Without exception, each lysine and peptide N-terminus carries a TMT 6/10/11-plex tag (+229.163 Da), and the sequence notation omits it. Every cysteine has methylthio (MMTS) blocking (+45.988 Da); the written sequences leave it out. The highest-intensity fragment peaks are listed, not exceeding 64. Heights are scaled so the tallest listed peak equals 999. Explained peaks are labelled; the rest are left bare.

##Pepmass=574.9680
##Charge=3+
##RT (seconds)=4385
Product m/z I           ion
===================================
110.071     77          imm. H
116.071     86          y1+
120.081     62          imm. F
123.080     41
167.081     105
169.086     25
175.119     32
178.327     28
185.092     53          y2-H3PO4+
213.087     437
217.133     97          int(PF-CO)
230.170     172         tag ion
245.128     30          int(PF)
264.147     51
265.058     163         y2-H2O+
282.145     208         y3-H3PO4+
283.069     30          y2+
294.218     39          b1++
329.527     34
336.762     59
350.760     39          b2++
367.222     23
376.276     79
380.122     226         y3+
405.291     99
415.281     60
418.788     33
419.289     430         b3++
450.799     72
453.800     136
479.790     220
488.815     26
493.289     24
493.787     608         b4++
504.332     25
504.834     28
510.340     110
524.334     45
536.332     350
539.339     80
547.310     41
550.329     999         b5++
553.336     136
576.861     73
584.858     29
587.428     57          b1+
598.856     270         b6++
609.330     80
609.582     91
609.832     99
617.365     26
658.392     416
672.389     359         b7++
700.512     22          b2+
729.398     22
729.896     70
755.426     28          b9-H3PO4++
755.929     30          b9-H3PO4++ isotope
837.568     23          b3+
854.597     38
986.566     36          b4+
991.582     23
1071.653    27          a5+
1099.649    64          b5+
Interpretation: KLHCLPFPS(+79.97)P - confident, 99%
Modified residues: phosphorylation on S9
Theoretical neutral mass: 1721.8804 Da
Error: +1.0 ppm
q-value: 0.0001
Protein: Melanoregulin (Mreg, Q6NVG5)
Position in protein: 205-214
Protein's organism: Mus musculus
Order not fixed by the main ion series: none

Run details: Source organism: Mus musculus. Experimental condition: strain: C57BL/6J; material: quadriceps muscle; extract: TiO2 phosphopeptide enrichment (acetyl-lysine flow-through); sex: male; mixed groups: young, aged, aged + Corylin, pooled reference. Digestion was done with trypsin. The instrument was Orbitrap Fusion Lumos.